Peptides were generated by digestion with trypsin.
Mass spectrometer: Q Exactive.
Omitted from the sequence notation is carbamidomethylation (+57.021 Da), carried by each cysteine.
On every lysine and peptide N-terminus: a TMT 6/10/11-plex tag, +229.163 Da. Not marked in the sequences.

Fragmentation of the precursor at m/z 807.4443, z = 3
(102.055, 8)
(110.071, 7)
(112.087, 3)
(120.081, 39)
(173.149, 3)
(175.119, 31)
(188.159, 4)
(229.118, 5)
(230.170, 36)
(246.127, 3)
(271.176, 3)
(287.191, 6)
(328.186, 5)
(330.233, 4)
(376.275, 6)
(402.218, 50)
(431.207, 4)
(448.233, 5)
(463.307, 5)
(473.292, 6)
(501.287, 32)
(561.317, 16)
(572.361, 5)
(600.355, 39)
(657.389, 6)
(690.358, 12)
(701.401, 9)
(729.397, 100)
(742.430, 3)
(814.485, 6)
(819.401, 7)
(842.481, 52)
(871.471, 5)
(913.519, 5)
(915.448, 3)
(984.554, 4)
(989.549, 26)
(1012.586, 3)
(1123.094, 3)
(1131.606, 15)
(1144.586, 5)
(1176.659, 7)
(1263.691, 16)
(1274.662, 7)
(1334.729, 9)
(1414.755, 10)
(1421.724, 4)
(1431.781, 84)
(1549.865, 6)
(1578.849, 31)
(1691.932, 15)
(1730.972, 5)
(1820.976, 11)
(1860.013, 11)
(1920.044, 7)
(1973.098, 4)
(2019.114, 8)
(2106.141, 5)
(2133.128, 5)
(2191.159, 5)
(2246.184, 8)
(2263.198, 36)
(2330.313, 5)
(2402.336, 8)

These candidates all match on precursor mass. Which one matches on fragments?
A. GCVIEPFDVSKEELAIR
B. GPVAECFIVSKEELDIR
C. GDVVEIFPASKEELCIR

Final answer: C, GDVVEIFPASKEELCIR.

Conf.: 99%
Matched peaks: imm(E) at 102.055; imm(R-17) at 112.087; imm(F) at 120.081; y1 at 175.119; int(VE) at 229.118; intact tag at 230.170; y2-17 at 271.176; b1 at 287.191; int(VVE) at 328.186; b2 at 402.218; y3-17 at 431.207; y3 at 448.233; a3 at 473.292; b3 at 501.287; y4 at 561.317; a4 at 572.361; b4 at 600.355; y5 at 690.358; a5 at 701.401; b5 at 729.397; int(PASKE) at 742.430; a6 at 814.485; y6 at 819.401; b6 at 842.481; int(PASKEE) at 871.471; b7 at 989.549; y7 at 1176.659; y8 at 1263.691; y9 at 1334.729; y10-17 at 1414.755; y10 at 1431.781; y11 at 1578.849; y12 at 1691.932; b12 at 1730.972; y13 at 1820.976; b13 at 1860.013; y14 at 1920.044; b14 at 1973.098; y15 at 2019.114; b15 at 2133.128